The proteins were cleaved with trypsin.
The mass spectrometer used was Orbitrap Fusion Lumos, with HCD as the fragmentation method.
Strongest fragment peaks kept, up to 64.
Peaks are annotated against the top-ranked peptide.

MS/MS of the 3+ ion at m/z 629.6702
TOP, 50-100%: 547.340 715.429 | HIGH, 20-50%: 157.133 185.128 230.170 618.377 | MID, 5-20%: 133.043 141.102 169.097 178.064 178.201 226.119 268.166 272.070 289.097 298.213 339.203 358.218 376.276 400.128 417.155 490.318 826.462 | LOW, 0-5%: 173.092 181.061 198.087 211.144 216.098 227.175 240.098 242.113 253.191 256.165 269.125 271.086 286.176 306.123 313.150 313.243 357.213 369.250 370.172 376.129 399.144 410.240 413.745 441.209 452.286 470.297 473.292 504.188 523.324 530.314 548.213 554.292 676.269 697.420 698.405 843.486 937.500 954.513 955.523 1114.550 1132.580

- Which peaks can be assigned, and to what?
  376.276 y1+, 490.318 y2+, 547.340 y3+, 618.377 y4+, 715.429 y5+, 358.218 y5++, 843.486 y6+, 185.128 b2+, 298.213 b3+, 369.250 b4+, 470.297 b5+, 473.292 y2-NH3+, 530.314 y3-NH3+, 698.405 y5-NH3+, 826.462 y6-NH3+, 954.513 y7-NH3+, 1114.550 y8-NH3+, 452.286 b5-H2O+, 523.324 b6-H2O+, 157.133 a2+, 141.102 int. PA-CO, 169.097 int. PA, 173.092 int. AT, 198.087 int. SQ-H2O, 216.098 int. SQ, 226.119 int. QP, 227.175 int. LL, 268.166 int. LAT-H2O, 286.176 int. LAT, 289.097 int. QC[Carbamidomethyl], 357.213 int. LATA, 376.129 int. SQC[Carbamidomethyl], 417.155 int. QC[Carbamidomethyl]Q, 504.188 int. SQC[Carbamidomethyl]Q, 133.043 imm. C(cam), 230.170 tag ion

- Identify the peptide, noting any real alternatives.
  #1 ALLATASQC[Carbamidomethyl]QQPAGNK[TMT6plex] 99%

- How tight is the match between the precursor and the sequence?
  That is an error of +0.3 ppm, since the calculated m/z is 629.6700.

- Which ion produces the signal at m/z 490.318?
  At m/z 490.318 the ion is y2+, which denotes the last 2 residues (NK), charge 1+.

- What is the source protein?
  Adenylyl cyclase-associated protein 1 (Cap1, P40124), residues 84 to 99.